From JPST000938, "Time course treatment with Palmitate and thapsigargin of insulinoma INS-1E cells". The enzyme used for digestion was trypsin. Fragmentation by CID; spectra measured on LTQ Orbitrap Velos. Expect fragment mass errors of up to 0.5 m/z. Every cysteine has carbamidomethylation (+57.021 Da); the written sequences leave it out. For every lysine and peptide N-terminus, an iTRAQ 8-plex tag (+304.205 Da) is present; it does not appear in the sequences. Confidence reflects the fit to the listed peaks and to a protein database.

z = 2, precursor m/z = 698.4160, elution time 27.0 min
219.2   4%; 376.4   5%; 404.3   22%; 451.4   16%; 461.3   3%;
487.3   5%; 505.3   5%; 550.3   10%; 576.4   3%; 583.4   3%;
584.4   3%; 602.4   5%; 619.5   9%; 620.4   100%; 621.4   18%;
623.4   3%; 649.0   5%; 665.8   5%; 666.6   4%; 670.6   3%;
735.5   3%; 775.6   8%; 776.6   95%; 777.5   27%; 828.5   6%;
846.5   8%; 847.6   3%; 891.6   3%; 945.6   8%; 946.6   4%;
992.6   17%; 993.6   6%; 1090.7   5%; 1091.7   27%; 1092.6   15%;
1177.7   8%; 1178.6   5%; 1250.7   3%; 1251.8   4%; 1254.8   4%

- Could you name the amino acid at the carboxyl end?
  K, that is, lysine.

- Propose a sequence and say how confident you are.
  VTDPEVK, 0.95

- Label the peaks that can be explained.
  620.4,b3
776.6,y4
777.5,y4 M+1
404.3,b1
621.4,b3 M+1
992.6,y6
451.4,y1
550.3,y2
846.5,b5
945.6,b6
993.6,y6 M+1
828.5,b5-H2O
602.4,b3-H2O
376.4,a1
505.3,b2
487.3,b2-H2O
946.6,b6 M+1
891.6,y5
847.6,b5 M+1